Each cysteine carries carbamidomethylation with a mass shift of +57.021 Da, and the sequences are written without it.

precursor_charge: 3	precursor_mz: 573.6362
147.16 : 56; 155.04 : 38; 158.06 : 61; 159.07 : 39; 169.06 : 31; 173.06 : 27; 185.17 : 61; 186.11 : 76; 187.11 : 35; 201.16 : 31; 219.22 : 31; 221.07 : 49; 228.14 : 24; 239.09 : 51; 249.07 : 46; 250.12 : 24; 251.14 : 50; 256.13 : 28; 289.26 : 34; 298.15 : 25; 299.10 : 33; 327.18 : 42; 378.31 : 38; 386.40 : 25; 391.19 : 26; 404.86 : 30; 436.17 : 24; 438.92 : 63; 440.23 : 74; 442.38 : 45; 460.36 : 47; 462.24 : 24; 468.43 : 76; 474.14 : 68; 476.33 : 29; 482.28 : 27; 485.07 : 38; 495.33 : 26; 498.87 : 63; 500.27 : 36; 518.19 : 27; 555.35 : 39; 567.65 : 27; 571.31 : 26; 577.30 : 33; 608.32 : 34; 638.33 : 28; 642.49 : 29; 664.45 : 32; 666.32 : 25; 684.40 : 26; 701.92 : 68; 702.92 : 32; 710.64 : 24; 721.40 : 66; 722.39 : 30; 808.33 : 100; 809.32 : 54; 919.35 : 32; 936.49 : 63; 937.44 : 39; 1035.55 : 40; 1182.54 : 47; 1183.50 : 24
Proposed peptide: NAIHTFVQSGSHLAAR(+10)
Certainty: 99%
Formula: C68[13C]6H117N21[15N]4O22
Theoretical neutral mass: 1717.8888 Da
Precursor error: -1.2 ppm
Matched intensity: 43%
Backbone bonds with an ion: 14 of 15
Annotation: y1 (185.17) | y2 (256.13) | y3 (327.18) | y4 (440.23) | y5 (577.30) | y6 (664.45) | y7 (721.40) | y8 (808.33) | y8^2 (404.86) | y9 (936.49) | y10 (1035.55) | y10^2 (518.19) | y11 (1182.54) | y12^2 (642.49) | y13^2 (710.64) | b2 (186.11) | b3 (299.10) | b4 (436.17) | b6 (684.40) | b6-H2O (666.32) | a2 (158.06) | precursor-H2O^3 (567.65) | y7 isotope (722.39) | y8 isotope (809.32) | y9 isotope (937.44) | y11 isotope (1183.50)

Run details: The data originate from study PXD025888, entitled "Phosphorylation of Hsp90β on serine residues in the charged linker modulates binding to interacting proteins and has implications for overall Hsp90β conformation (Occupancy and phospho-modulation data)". organism=Homo sapiens. Data were collected on Orbitrap Fusion. Fragment tolerance: 0.5 m/z.